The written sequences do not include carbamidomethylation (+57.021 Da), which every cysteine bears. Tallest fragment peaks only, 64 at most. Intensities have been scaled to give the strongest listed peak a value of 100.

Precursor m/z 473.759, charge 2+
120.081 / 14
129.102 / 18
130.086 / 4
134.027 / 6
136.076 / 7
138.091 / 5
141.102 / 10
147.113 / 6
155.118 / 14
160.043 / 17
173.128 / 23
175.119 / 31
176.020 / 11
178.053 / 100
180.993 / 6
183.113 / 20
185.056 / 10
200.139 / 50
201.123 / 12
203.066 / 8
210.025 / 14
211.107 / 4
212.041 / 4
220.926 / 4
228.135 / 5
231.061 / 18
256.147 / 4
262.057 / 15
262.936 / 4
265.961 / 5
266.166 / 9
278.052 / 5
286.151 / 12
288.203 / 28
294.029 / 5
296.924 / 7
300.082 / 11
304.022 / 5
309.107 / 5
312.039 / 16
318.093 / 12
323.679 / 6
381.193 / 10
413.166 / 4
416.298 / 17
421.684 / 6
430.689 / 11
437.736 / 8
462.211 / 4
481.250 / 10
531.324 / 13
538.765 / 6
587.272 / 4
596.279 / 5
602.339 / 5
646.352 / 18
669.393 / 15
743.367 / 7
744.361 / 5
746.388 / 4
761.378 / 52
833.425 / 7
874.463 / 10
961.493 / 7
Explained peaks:
147.11 → y_1
746.39 → y_6
833.43 → y_7
201.12 → b_2
129.10 → y_1-H2O
130.09 → y_1-NH3
183.11 → b_2-H2O
173.13 → a_2
What it could be: {"LSEELLDK": 0.90}
PTMs: none; Chemical formula: C41H71N9O16; Calculated mass: 945.5019 Da; Explained intensity: 12%; Backbone bonds with an ion: 3 of 7; Protein match: Cytochrome P450 20A1 (CYP20A1, Q6UW02); Neutral mass: 945.503 Da
Probable co-eluting peptide: NLDDSIDDDKLR (3+), giving y_1 175.12, b_2 228.14, y_2 288.20, y_3 416.30, y_4 531.32, y_5 646.35, y_6 761.38, y_7 874.46, y_8 961.49

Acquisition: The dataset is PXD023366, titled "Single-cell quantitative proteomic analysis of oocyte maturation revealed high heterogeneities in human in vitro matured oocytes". The sample originates from Homo sapiens. The sample: material: oocyte (single cell); time: metaphase II; treatment: in vitro maturation. enzyme=trypsin. Fragmentation by HCD; spectra measured on Q Exactive HF.